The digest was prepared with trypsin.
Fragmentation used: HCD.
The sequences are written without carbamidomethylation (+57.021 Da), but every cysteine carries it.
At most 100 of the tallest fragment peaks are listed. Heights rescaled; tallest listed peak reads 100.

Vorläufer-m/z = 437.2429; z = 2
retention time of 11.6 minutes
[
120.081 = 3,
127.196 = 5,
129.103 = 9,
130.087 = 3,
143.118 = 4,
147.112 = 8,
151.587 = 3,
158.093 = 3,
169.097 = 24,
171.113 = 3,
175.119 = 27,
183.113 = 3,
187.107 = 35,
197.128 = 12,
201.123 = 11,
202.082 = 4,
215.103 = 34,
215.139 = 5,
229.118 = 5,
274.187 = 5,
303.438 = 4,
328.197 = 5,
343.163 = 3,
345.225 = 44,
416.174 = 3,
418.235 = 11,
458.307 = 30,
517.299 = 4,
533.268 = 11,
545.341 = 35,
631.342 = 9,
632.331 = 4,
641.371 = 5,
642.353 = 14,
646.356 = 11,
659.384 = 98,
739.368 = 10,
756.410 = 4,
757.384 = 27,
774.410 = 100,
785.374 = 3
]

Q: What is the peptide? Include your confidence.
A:
1. VDNSIAVR - very strong

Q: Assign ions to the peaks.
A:
m/z 143.118: internal AV-CO
m/z 158.093: y_1-NH3+
m/z 171.113: internal AV
m/z 175.119: y_1+
m/z 183.113: internal SI-H2O
m/z 187.107: a_2+
m/z 201.123: internal SI
m/z 202.082: internal NS
m/z 215.103: b_2+
m/z 274.187: y_2+
m/z 328.197: y_3-NH3+
m/z 345.225: y_3+
m/z 416.174: b_4+
m/z 458.307: y_4+
m/z 545.341: y_5+
m/z 641.371: y_6-H2O+
m/z 642.353: y_6-NH3+
m/z 659.384: y_6+
m/z 757.384: y_7-NH3+
m/z 774.410: y_7+

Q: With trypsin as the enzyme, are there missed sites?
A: No site was missed.

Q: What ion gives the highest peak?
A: The identity of the m/z 774.410 peak is y_7+: the last 7 residues (DNSIAVR), charge 1+.

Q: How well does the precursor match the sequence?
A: A theoretical m/z of 437.2431 puts the error at -0.4 ppm.

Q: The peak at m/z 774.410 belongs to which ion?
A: m/z 774.410 corresponds to y_7+, i.e. the last 7 residues (DNSIAVR), charge 1+.